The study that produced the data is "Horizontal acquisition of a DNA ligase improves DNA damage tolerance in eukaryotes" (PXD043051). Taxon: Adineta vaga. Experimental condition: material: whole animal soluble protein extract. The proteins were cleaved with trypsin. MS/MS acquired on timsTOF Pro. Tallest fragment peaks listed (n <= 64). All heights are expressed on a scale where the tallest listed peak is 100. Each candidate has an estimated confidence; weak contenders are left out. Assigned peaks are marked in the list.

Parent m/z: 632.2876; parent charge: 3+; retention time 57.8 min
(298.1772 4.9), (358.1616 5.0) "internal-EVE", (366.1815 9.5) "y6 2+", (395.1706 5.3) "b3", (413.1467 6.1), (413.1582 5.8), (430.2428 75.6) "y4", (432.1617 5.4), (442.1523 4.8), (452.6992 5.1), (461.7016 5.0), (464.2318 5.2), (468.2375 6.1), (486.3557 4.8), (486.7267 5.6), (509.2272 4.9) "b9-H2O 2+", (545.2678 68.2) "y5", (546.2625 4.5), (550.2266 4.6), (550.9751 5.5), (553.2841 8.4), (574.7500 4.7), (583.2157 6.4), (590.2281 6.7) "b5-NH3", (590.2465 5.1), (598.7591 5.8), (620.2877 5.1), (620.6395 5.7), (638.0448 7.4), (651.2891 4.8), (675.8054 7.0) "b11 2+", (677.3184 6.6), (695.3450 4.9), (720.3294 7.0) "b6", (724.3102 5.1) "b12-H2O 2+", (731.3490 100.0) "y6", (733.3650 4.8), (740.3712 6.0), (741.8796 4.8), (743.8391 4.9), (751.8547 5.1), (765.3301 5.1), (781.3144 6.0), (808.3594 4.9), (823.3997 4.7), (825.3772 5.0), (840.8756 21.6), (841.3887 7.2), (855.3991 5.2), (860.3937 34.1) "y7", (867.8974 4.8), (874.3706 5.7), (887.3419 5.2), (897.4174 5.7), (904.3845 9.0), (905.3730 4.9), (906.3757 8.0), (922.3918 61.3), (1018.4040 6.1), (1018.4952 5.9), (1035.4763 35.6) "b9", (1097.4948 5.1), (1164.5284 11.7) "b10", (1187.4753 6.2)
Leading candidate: QEHPDLSEVEWDPTGR
ID confidence: 0.90
Competing matches: -
Theoretical neutral mass: 1893.8493 Da
Backbone bonds with an ion: 6 of 15
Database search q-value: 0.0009